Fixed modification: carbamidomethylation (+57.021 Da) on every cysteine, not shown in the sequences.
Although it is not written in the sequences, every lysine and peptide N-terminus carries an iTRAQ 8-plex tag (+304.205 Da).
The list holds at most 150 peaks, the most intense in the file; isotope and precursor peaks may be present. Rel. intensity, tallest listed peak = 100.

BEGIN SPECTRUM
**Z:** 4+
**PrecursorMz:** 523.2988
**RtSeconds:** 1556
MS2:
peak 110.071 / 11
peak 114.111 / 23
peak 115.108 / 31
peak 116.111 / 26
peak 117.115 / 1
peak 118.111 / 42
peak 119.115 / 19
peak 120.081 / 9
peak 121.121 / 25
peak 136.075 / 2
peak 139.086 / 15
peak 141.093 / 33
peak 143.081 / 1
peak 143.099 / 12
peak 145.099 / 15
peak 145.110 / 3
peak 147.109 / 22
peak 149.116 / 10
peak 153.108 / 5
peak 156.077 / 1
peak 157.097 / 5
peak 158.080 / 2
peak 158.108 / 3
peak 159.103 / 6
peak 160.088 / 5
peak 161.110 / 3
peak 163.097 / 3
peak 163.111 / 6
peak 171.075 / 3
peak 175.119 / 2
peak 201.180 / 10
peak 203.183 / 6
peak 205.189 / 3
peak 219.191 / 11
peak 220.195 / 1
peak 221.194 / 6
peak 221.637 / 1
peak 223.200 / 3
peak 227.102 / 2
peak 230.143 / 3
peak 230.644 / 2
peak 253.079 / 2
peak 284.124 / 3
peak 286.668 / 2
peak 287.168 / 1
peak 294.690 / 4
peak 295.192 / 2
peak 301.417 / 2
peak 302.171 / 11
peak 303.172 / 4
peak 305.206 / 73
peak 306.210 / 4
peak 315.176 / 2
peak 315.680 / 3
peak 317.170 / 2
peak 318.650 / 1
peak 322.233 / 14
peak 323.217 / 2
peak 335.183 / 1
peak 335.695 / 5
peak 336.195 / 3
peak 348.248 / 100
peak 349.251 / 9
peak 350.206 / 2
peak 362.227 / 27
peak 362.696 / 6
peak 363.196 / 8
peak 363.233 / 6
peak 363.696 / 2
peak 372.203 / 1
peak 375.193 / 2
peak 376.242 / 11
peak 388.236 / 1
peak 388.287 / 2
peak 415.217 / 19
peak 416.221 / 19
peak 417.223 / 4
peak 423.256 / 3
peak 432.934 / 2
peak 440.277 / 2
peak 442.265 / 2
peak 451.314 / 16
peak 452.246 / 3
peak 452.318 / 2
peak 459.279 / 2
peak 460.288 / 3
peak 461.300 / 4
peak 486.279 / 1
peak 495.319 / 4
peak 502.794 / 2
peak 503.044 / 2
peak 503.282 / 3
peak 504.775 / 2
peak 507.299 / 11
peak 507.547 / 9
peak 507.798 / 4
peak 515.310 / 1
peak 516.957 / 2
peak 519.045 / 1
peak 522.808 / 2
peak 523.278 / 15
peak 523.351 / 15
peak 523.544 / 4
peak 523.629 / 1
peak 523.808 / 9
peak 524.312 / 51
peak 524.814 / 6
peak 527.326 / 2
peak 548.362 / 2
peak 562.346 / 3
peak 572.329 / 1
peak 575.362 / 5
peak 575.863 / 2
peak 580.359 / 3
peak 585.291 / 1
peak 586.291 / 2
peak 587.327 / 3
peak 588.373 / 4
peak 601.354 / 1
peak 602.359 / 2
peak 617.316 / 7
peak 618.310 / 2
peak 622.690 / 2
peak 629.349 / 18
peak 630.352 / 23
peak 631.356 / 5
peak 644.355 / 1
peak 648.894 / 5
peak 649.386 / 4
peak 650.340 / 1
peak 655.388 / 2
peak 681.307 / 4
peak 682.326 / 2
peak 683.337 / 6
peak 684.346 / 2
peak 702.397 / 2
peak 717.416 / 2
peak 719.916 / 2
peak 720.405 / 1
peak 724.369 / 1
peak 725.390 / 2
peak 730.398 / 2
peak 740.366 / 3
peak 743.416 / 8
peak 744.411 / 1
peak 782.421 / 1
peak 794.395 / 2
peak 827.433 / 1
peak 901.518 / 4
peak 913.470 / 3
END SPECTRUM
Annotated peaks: 451.314 = y1, 588.373 = y2, 294.690 = y2++, 717.416 = y3, 575.362 = y4++, 648.894 = y5++, 432.934 = y5+++, 452.246 = b1, 681.307 = b3, 794.395 = b4, 350.206 = y3-H2O++, 617.316 = b3-CH4SO, 730.398 = b4-CH4SO, 507.299 = prec-CH4SO++++, 519.045 = prec-NH3++++, 110.071 = imm H, 114.111 = reporter, 115.108 = reporter, 116.111 = reporter, 117.115 = reporter, 118.111 = reporter, 119.115 = reporter, 121.121 = reporter, 295.192 = y2++ 13C, 452.318 = y1 13C, 507.547 = prec-CH4SO++++ 13C, 507.798 = prec-CH4SO++++ 13C2, 575.863 = y4++ 13C
Matches:
#1 M[Oxidation]DNIFKEHK | 0.90
PTMs: oxidation on M1
Elemental formula: C72[13C]21H152N23[15N]3O25S
Mass error: -4.6 ppm
Share of listed intensity explained: 25%
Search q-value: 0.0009
Precursor neutral mass: 2089.166 Da

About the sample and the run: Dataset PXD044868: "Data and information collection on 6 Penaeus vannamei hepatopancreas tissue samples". The sample analysed here came from Penaeus vannamei. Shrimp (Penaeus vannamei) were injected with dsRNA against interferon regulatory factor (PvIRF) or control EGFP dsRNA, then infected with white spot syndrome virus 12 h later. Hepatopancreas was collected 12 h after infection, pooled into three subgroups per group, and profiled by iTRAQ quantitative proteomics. The digest was prepared with trypsin. Instrument: Q Exactive HF.